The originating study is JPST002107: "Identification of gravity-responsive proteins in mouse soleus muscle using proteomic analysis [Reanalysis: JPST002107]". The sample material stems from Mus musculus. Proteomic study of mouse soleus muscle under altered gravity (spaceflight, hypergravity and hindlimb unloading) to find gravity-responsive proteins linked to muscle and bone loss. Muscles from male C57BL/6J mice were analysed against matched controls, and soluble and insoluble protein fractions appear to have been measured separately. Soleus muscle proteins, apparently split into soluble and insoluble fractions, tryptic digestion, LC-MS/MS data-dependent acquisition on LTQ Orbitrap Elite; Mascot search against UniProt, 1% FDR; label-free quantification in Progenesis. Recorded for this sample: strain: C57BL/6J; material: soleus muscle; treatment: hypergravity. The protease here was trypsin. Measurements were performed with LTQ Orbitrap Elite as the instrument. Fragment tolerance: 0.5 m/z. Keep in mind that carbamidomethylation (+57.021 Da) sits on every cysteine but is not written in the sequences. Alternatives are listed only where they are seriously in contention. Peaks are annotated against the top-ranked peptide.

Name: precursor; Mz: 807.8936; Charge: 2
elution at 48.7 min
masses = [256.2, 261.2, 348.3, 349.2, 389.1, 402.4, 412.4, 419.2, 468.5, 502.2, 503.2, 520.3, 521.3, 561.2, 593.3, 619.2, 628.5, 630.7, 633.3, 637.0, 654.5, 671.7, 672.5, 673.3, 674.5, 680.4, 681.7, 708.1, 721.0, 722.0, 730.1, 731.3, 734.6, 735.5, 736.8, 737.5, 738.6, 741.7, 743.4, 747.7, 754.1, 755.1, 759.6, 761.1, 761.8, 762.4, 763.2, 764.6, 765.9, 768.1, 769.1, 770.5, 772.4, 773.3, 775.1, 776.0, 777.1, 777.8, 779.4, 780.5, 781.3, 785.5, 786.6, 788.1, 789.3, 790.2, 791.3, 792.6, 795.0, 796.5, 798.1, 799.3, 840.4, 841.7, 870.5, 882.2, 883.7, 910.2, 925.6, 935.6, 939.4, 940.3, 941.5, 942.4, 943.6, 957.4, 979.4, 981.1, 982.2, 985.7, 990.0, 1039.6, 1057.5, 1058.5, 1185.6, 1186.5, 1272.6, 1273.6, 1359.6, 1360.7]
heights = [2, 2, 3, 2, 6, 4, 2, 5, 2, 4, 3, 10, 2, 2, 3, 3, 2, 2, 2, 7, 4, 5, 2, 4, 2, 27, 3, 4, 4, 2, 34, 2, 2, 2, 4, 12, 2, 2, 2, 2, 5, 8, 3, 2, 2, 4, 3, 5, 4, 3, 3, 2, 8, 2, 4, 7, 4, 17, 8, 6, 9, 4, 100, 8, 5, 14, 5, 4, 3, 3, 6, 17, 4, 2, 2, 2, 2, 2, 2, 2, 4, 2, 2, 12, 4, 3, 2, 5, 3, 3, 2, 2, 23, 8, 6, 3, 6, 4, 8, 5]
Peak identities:
b2: 256.2
y3: 348.3
y4: 419.2
y5-H2O: 502.2
y5: 520.3
y5 iso1: 521.3
b6: 673.3
y12^2: 680.4
y13^2: 730.1
y7-NH3: 762.4
y7: 779.4
y8: 942.4
y8 iso1: 943.6
b8-NH3: 979.4
y9: 1057.5
y9 iso1: 1058.5
y10: 1185.6
y10 iso1: 1186.5
y11: 1272.6
y11 iso1: 1273.6
y12: 1359.6
y12 iso1: 1360.7
Hits: {"[+43.0058]-IVSSKDYCVTANSK": 0.85, "other": 0.15}
PTMs: carbamylation on the N-terminus
Chemical formula: C67H111N19O25S
Mass error: +0.4 ppm
Intensity explained: 31%
Backbone bonds with an ion: 10 of 13
From protein: L-lactate dehydrogenase A chain (Ldha, P06151)
Taxon: Mus musculus
Stretches of unproven order: C8-V9, N12-K14